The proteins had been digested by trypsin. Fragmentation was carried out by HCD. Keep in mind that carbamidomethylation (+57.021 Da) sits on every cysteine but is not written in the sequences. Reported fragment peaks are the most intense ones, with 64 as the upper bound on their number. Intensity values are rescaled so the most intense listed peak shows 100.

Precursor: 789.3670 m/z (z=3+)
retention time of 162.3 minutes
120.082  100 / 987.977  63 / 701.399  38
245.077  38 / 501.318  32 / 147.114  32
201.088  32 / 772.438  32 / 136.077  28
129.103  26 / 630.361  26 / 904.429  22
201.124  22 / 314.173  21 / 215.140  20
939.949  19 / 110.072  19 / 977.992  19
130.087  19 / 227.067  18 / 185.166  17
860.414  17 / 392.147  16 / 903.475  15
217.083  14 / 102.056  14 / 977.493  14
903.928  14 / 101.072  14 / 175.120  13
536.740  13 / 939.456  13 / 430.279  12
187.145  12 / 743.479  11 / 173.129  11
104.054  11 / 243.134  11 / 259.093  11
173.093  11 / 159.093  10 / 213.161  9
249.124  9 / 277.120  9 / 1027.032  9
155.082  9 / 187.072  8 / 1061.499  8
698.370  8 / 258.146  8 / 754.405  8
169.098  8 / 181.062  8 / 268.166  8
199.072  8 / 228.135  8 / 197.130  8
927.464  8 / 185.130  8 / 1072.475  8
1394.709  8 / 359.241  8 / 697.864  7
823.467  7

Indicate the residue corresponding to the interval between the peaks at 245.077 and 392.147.
A gap of 147.070 fits phenylalanine (F), residue mass 147.068.

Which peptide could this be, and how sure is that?
1. EDFPASWRSEEEMAAEAAALR, 99%

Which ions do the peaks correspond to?
- y1, 175.120
- y3, 359.241
- y4, 430.279
- y5, 501.318
- y6, 630.361
- y7, 701.399
- y8, 772.438
- y9, 903.475
- y15 2+, 860.414
- y16 2+, 903.928
- y17 2+, 939.456
- y18 2+, 987.977
- y19 2+, 1061.499
- b2, 245.077
- b3, 392.147
- b2-H2O, 227.067
- a1, 102.056
- a2, 217.083
- int. PA, 169.098
- int. AE-CO, 173.093
- int. AL, 185.130
- int. AE, 201.088
- int. EE, 259.093
- imm M, 104.054
- imm F, 120.082
- imm W, 159.093
- y16 2+ isotope, 904.429

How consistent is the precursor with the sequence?
Calculated m/z 789.3621 implies an error of +6.2 ppm.

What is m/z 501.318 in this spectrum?
Peak at m/z 501.318, assigned y5: the last 5 residues (AAALR), charge 1+.

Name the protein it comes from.
Bis(5'-adenosyl)-triphosphatase (FHIT, P49789), residues 123 to 143.